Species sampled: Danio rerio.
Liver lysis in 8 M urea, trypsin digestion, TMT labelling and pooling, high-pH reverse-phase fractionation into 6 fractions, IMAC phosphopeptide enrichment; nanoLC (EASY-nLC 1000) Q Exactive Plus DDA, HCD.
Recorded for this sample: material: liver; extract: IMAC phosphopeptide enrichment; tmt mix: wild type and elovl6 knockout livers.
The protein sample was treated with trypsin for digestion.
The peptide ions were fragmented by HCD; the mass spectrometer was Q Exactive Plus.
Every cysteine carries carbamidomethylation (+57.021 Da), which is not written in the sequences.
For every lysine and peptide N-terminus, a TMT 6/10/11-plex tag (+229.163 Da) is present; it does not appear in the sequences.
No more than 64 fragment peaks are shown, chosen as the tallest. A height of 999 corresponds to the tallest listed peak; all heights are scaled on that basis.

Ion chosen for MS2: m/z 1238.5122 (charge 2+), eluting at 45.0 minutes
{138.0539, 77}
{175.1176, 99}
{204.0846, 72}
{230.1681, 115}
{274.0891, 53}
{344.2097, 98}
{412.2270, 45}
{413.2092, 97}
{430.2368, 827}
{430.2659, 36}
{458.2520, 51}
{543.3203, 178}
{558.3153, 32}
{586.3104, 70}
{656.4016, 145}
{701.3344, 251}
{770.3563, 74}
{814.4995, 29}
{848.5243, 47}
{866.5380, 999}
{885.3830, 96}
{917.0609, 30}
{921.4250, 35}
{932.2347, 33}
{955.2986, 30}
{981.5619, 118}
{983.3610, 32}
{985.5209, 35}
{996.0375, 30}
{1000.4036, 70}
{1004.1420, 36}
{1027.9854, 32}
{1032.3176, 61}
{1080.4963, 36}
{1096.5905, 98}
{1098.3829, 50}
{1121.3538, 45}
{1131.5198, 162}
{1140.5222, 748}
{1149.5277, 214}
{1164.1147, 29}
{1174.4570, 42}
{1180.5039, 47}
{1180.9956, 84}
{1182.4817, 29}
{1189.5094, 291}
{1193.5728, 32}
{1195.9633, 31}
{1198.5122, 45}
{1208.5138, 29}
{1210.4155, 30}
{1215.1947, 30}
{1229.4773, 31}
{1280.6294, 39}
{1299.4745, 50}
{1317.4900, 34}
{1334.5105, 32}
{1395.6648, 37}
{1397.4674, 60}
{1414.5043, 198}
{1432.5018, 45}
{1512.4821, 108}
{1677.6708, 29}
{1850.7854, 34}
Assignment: NNQDS[+79.9663]DDS[+79.9663]DDDPILIPSAR, firm
Formula: C91[13C]4H153N26[15N]O46P2
Calculated mass: 2475.0043 Da
Matched intensity: 61%
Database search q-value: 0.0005
Protein: DDB1- and CUL4-associated factor 6 isoform X1 (dcaf6, A0A8M2BFX4)
Protein positions: 766-784
Stretches of unproven order: S5-D6, S8-D9, P12-I13, P16-A18
Peak assignments: 175.1176 -> y_1 | 230.1681 -> intact tag | 344.2097 -> b_1 | 412.2270 -> y_4-H2O | 413.2092 -> y_4-NH3 | 430.2368 -> y_4 | 458.2520 -> b_2 | 543.3203 -> y_5 | 558.3153 -> a_3 | 586.3104 -> b_3 | 656.4016 -> y_6 | 701.3344 -> b_4 | 770.3563 -> b_5-H3PO4 | 848.5243 -> y_8-H2O | 866.5380 -> y_8 | 885.3830 -> b_6-H3PO4 | 981.5619 -> y_9 | 983.3610 -> b_6 | 1000.4036 -> b_7-H3PO4 | 1096.5905 -> y_10 | 1098.3829 -> b_7 | 1189.5094 -> prec-H3PO4 2+ | 1280.6294 -> y_12-H3PO4 | 1395.6648 -> y_13-H3PO4 | 1397.4674 -> b_10-H3PO4 | 1512.4821 -> b_11-H3PO4 | 1677.6708 -> y_15-H3PO4